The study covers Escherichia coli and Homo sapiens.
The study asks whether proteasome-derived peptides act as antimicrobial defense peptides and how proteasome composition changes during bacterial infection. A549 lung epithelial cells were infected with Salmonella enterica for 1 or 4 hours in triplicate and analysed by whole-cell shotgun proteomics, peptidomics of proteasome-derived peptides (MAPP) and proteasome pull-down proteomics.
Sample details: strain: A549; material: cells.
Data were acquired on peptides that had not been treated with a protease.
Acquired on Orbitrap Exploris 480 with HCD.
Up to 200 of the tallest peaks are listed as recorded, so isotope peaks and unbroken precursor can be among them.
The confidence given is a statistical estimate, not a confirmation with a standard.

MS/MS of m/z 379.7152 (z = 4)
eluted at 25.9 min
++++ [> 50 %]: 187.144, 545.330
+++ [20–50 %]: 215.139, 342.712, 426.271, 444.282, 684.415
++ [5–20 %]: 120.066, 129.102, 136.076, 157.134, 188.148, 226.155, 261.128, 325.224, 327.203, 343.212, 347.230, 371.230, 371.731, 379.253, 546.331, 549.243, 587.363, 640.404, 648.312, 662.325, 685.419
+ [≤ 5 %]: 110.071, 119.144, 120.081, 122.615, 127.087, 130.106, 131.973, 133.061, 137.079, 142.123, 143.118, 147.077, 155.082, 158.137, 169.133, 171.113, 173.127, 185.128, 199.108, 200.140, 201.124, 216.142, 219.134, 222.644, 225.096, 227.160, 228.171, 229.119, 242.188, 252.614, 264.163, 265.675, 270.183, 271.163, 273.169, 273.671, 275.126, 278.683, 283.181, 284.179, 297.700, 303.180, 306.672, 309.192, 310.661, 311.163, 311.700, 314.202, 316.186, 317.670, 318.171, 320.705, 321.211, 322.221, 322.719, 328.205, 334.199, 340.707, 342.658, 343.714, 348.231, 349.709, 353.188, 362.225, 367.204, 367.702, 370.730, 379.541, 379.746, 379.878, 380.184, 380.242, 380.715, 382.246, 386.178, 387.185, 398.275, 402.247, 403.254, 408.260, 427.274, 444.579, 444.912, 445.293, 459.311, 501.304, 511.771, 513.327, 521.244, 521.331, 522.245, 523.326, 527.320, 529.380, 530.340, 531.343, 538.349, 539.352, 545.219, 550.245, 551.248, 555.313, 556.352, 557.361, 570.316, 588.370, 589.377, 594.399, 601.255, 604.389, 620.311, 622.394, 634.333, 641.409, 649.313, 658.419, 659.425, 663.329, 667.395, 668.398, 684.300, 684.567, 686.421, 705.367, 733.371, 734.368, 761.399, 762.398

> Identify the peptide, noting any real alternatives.
* AIDRNYVPGKVRQ [99%]

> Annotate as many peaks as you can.
147.08 y1
303.18 y2
402.25 y3
530.34 y4
265.68 y4(2+)
587.36 y5
684.42 y6
342.71 y6(2+)
316.19 y8(3+)
444.58 y11(3+)
185.13 b2
733.37 b6
667.40 y6-NH3
334.20 y6-NH3(2+)
157.13 a2
705.37 a6
136.08 immonium Y
137.08 immonium Y M+1
158.14 a2 M+1
343.21 y6(2+) M+1
343.71 y6(2+) M+2
403.25 y3 M+1
444.91 y11(3+) M+1
588.37 y5 M+1
589.38 y5 M+2
668.40 y6-NH3 M+1
685.42 y6 M+1
686.42 y6 M+2
734.37 b6 M+1

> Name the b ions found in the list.
b2 and b6.

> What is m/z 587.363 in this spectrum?
The peak at m/z 587.363 belongs to y5, i.e. the last 5 residues (GKVRQ), charge 1+.

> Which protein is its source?
Sorting nexin-12 (SNX12, Q9UMY4, Homo sapiens), residues 150 to 162.

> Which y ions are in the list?
y1, y2, y3, y4, y5, y6, y8 and y11.